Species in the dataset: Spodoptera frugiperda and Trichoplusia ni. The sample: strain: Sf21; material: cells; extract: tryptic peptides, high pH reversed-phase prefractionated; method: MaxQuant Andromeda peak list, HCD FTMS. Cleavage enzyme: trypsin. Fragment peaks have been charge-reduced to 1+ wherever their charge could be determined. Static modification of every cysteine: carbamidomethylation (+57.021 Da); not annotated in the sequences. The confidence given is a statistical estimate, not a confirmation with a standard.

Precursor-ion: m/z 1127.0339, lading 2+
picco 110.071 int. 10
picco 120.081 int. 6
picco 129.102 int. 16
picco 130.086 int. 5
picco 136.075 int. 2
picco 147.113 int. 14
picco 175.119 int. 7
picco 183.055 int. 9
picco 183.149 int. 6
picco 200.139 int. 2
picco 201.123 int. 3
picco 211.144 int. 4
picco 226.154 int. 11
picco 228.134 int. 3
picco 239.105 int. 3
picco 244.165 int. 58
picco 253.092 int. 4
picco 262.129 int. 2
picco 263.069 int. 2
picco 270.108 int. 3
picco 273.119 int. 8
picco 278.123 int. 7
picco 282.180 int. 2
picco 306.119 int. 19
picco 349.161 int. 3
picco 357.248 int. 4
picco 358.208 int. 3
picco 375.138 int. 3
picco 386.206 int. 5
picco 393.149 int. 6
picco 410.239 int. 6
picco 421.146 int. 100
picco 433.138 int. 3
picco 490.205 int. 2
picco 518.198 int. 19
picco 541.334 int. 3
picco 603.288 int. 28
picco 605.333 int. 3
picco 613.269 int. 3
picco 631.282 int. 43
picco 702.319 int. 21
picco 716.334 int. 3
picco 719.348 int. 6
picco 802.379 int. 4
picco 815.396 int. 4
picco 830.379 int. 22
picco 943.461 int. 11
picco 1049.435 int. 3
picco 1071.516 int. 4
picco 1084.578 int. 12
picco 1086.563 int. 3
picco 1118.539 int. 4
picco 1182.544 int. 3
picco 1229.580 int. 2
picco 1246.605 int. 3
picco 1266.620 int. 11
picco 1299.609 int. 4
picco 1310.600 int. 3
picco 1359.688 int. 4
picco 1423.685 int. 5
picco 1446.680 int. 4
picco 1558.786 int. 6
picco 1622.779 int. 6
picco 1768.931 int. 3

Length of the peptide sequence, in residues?
20 residues in total.

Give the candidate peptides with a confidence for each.
* (pyro)-QGHDPIAQLQNNFSDM(ox)TIPK	confident

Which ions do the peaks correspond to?
147.113 y1, 244.165 y2, 357.248 y3, 605.333 y5, 1182.544 y10, 1310.600 y11, 1423.685 y12, 1622.779 y14, 306.119 b3, 421.146 b4, 518.198 b5, 631.282 b6, 702.319 b7, 830.379 b8, 943.461 b9, 1071.516 b10, 1299.609 b12, 1446.680 b13, 129.102 y1-H2O, 130.086 y1-NH3, 226.154 y2-H2O, 541.334 y5-CH4SO, 1118.539 y10-CH4SO, 1246.605 y11-CH4SO, 1359.688 y12-CH4SO, 1558.786 y14-CH4SO, 613.269 b6-H2O, 278.123 a3, 393.149 a4, 490.205 a5, 603.288 a6, 802.379 a8, 183.149 int PI-CO, 211.144 int PI, 253.092 int HD, 263.069 int DM(ox), 282.180 int PIA, 410.239 int PIAQ, 110.071 imm H, 120.081 imm F

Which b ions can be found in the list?
b3, b4, b5, b6, b7, b8, b9, b10, b12 and b13.